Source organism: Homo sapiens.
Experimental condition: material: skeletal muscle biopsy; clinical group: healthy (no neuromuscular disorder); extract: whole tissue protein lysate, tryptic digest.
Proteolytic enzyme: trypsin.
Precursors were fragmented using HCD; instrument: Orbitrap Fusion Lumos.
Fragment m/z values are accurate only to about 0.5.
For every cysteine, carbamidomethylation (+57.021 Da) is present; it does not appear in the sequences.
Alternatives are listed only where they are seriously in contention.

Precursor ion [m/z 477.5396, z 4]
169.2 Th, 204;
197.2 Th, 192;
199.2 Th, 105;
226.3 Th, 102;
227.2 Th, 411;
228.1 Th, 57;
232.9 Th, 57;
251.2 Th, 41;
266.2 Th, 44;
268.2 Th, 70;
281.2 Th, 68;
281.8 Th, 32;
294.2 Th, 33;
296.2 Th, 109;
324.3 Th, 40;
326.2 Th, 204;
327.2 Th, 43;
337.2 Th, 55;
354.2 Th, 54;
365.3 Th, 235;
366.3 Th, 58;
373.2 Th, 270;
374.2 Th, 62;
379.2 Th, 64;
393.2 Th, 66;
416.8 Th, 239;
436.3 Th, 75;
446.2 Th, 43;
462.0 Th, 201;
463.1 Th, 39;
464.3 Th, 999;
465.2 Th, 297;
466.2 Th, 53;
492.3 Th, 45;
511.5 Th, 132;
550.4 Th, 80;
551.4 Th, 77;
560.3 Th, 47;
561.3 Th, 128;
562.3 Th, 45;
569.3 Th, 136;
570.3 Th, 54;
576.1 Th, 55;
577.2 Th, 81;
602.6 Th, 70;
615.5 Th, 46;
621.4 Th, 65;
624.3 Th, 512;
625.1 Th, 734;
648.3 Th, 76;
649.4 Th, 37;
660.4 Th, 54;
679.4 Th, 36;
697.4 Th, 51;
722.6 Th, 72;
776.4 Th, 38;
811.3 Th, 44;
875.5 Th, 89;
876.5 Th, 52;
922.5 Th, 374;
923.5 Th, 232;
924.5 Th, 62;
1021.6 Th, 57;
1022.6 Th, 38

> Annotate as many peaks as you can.
  373.2 y3 +PEK
  569.3 y5 +PV
  697.4 y6 +K
  922.5 y8 +PK
  462.0 y8^2
  1021.6 y9 +V
  511.5 y9^2
  576.1 y10^2 +E
  624.3 y11^2 +P
  416.8 y11^3
  722.6 y13^2 +PV
  197.2 b2 +VP
  296.2 b3 +V
  393.2 b4 +P
  464.3 b5 +A
  561.3 b6 +P
  660.4 b7 +V
  679.4 y6-H2O
  169.2 a2
  268.2 a3
  365.3 a4
  436.3 a5
  374.2 y3 iso1
  465.2 b5 iso1
  562.3 b6 iso1
  570.3 y5 iso1
  923.5 y8 iso1
  1022.6 y9 iso1

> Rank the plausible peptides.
{"VPVPAPVPEVPKKPVPEK": "99%"}

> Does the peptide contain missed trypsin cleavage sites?
The sequence shows 1: after K12.

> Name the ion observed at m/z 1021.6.
The signal at m/z 1021.6 is annotated y9: the last 9 residues (VPKKPVPEK), charge 1+.

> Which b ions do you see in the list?
b2, b3, b4, b5, b6 and b7.

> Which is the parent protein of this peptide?
Isoform 12 of Titin (TTN, Q8WZ42-12), residues 11425 to 11442.